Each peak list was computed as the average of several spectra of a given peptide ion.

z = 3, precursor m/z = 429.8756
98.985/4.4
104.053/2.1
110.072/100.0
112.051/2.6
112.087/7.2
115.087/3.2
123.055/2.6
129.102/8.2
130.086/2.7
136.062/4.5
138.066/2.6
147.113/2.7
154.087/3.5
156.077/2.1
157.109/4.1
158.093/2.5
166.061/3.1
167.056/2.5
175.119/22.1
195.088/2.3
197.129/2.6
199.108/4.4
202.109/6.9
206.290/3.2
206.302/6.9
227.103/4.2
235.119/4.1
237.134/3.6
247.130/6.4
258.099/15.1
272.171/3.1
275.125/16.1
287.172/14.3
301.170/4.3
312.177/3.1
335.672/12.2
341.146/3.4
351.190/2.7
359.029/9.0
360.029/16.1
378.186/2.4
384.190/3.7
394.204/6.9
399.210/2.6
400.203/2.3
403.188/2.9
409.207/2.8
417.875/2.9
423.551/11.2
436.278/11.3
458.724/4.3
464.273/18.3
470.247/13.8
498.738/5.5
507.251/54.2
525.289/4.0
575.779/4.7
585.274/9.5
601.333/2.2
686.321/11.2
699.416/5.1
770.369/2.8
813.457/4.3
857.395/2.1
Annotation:
110.072	H immonium
507.251	y9++
175.119	y1
275.125	b2
112.087	R-NH3 immonium
394.204	y7++
247.130	a2
498.738	y9-NH3++
575.779	y10++
199.108	internal PE-CO
458.724	y8++
227.103	internal PE
235.119	internal HP
157.109	y1-H2O
525.289	y5-NH3
384.190	y10+++
341.146	internal PEN
272.171	y2
770.369	y7-NH3
138.066	b2++
158.093	y1-NH3
104.053	M immonium
Proposed peptide: HHPENMGGRPR
Probability correct: 0.99
Modifications: none; Elemental formula: C52H82N22O15S; Matched intensity: 52%; Backbone bonds with an ion: 6 of 10; Stretches of unproven order: N5-R9

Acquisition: Sample species: Escherichia coli. The technique used to fragment the peptides was HCD.